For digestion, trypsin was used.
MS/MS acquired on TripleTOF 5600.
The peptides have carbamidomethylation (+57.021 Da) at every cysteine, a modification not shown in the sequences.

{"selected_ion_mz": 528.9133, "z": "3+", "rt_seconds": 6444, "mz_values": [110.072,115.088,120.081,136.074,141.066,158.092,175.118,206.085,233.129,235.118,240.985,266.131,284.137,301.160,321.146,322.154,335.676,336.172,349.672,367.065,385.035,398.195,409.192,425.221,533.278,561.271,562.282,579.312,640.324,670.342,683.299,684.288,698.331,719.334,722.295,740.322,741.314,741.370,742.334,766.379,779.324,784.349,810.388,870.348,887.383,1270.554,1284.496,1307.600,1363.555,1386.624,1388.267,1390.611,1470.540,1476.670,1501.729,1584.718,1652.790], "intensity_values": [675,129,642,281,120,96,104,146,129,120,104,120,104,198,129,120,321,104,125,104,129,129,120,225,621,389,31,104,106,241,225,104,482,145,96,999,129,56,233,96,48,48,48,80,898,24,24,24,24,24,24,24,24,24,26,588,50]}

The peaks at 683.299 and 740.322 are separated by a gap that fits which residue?
Gap of 57.023 observed, consistent with residue mass 57.021 for glycine (G).

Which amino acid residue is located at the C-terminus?
R (arginine).

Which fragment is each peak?
imm H	110.072
imm F	120.081
imm Y	136.074
y1-17	158.092
y1	175.118
b3-17	284.137
b3	301.160
b6^2+	349.672
y3	425.221
a5	533.278
b5	561.271
a6	670.342
y5	683.299
b6	698.331
y6	740.322
y7-17	870.348
y7	887.383
precursor	1584.718

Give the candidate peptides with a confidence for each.
SGRPYHFGEESYR
Match confidence: near certain, 99%

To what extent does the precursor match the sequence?
From the calculated m/z, 528.9112, an error of +4.0 ppm follows.

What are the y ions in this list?
y1, y3, y5, y6 and y7.